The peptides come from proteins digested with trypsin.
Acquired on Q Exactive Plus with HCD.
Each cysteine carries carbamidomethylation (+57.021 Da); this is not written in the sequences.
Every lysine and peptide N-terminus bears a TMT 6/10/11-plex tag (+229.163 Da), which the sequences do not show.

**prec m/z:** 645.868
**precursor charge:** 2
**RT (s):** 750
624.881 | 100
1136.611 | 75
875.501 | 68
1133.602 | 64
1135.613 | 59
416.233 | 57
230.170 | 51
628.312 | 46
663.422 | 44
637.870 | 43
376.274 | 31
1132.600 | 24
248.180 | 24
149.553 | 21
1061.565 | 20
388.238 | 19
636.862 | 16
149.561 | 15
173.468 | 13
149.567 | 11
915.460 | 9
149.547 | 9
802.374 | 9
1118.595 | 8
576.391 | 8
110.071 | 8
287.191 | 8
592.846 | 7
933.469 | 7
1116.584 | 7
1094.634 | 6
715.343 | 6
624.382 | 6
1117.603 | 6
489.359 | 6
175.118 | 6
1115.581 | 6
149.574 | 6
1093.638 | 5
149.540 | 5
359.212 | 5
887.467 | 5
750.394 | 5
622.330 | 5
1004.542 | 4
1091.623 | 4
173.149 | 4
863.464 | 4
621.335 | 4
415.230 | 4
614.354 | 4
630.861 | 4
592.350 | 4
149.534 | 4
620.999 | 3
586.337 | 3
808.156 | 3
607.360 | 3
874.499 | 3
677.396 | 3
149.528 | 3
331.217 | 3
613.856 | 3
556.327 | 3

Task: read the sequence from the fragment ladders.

Converting the precursor at m/z 645.868 (2+) to neutral mass gives 1289.721 Da.

Take water plus a proton (19.018) as the start and read the y series from the C-terminus:
y1 376.274: +357.256 = K(+229.16)
y2 489.359: +113.085 = L/I
y3 576.391: +87.032 = S
y4 663.422: +87.031 = S
y6 875.501: +212.079 = a gap that fits D + P (order open)
y7 1004.542: +129.041 = E
From: last y ion; to: whole peptide (MH+); difference: 286.19 = G with the terminal +229.16

The b series is read from the N-terminus and starts from a proton (1.007):
b1 287.191: +286.184 = G with the terminal +229.16
b2 416.233: +129.042 = E
b4 628.312: +212.079 = a gap that fits D + P (order open)
b5 715.343: +87.031 = S
b6 802.374: +87.031 = S
b7 915.460: +113.086 = L/I
Mass difference, last b ion to MH+ minus H2O: 357.26 = K(+229.16)

These singly charged ions give only part of the sequence: GE(212.079 Da)SSLK. I and L are not distinguished.

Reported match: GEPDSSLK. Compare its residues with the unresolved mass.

PD accounts for the 212.079 gap (calc. 212.080).
The whole peptide comes to 1289.723 Da, against 1289.721 measured.

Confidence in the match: confident
Ion assignments:
y1 376.274
y2 489.359
y3 576.391
y4 663.422
y6 875.501
y7 1004.542
b1 287.191
b2 416.233
b4 628.312
b5 715.343
b6 802.374
b7 915.460
a2 388.238
a7 887.467
p-H2O 2+ 636.862
intact tag 230.170